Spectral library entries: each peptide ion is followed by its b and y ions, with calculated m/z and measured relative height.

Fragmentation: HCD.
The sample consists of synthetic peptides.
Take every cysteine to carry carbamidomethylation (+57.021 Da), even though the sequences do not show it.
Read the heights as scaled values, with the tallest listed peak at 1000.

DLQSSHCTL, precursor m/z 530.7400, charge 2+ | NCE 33
#1 132.102 380 [y_1]
#2 229.118 1000 [b_2]
#3 233.150 170 [y_2]
#4 357.177 220 [b_3]
#5 393.180 220 [y_3]
#6 416.685 140 [y_7++]
#7 473.227 10 [y_8++]
#8 531.241 70 [b_5]
#9 617.271 200 [y_5]
#10 668.300 60 [b_6]
#11 704.303 730 [y_6]
#12 828.331 60 [b_7]
#13 832.362 320 [y_7]
#14 929.378 60 [b_8]

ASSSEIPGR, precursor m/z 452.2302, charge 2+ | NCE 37
#1 159.076 170 [b_2]
#2 175.119 190 [y_1]
#3 232.140 40 [y_2]
#4 329.193 1000 [y_3]
#5 442.277 570 [y_4]
#6 571.320 280 [y_5]
#7 658.352 340 [y_6]
#8 745.384 380 [y_7]
#9 832.416 70 [y_8]

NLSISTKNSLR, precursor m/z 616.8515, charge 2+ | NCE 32
#1 175.119 151 [y_1]
#2 228.134 671 [b_2]
#3 288.203 27 [y_2]
#4 315.166 219 [b_3]
#5 375.235 41 [y_3]
#6 403.230 151 [y_7++]
#7 428.250 27 [b_4]
#8 459.772 123 [y_8++]
#9 489.278 137 [y_4]
#10 503.288 658 [y_9++]
#11 515.282 14 [b_5]
#12 559.830 192 [y_10++]
#13 718.421 247 [y_6]
#14 805.453 973 [y_7]
#15 918.537 397 [y_8]
#16 1005.569 1000 [y_9]

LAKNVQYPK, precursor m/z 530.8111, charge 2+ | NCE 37
#1 147.113 220 [y_1]
#2 185.128 130 [b_2]
#3 244.166 1000 [y_2]
#4 313.223 30 [b_3]
#5 327.700 10 [b_6++]
#6 407.229 390 [y_3]
#7 427.266 100 [b_4]
#8 438.751 350 [y_7++]
#9 474.269 220 [y_8++]
#10 526.335 60 [b_5]
#11 535.287 160 [y_4]
#12 634.356 260 [y_5]
#13 654.393 60 [b_6]
#14 748.399 700 [y_6]
#15 817.457 50 [b_7]
#16 876.494 230 [y_7]
#17 947.531 130 [y_8]

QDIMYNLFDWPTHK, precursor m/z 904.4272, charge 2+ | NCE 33
#1 147.113 90 [y_1]
#2 244.093 860 [b_2]
#3 284.172 300 [y_2]
#4 357.177 860 [b_3]
#5 385.219 90 [y_3]
#6 482.272 1000 [y_4]
#7 488.217 120 [b_4]
#8 660.822 20 [y_10++]
#9 668.352 720 [y_5]
#10 783.378 240 [y_6]
#11 831.375 30 [b_13++]
#12 878.408 20 [b_7]
#13 930.447 350 [y_7]
#14 1043.531 190 [y_8]
#15 1157.574 390 [y_9]
#16 1320.637 330 [y_10]
#17 1451.678 220 [y_11]
#18 1564.762 60 [y_12]

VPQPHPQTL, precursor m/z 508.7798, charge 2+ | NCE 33
#1 132.102 70 [y_1]
#2 197.128 130 [b_2]
#3 233.150 230 [y_2]
#4 325.187 80 [b_3]
#5 361.208 40 [y_3]
#6 392.709 80 [b_7++]
#7 422.240 20 [b_4]
#8 443.233 30 [b_8++]
#9 458.261 950 [y_4]
#10 459.246 1000 [y_8++]
#11 559.299 180 [b_5]
#12 595.320 130 [y_5]
#13 656.352 20 [b_6]
#14 692.373 740 [y_6]
#15 784.410 70 [b_7]
#16 820.431 100 [y_7]
#17 885.458 10 [b_8]
#18 917.484 280 [y_8]

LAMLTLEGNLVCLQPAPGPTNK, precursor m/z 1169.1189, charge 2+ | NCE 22
#1 613.330 867 [y_6]
#2 772.427 133 [b_7]
#3 781.420 1000 [y_8]
#4 909.479 267 [y_9]
#5 1056.576 267 [b_10]
#6 1155.644 333 [b_11]
#7 1182.594 600 [y_11]
#8 1281.662 267 [y_12]
#9 1508.789 133 [y_14]
#10 1556.818 533 [b_14]
#11 1565.810 267 [y_15]
#12 1724.907 400 [b_16]

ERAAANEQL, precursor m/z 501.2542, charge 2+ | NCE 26
#1 132.102 260 [y_1]
#2 250.135 10 [b_5++]
#3 260.160 210 [y_2]
#4 286.151 70 [b_2]
#5 307.156 90 [b_6++]
#6 357.188 40 [b_3]
#7 371.678 830 [b_7++]
#8 389.203 30 [y_3]
#9 428.225 260 [b_4]
#10 435.707 170 [b_8++]
#11 499.262 460 [b_5]
#12 503.246 20 [y_4]
#13 574.283 10 [y_5]
#14 613.305 930 [b_6]
#15 742.348 1000 [b_7]
#16 870.406 460 [b_8]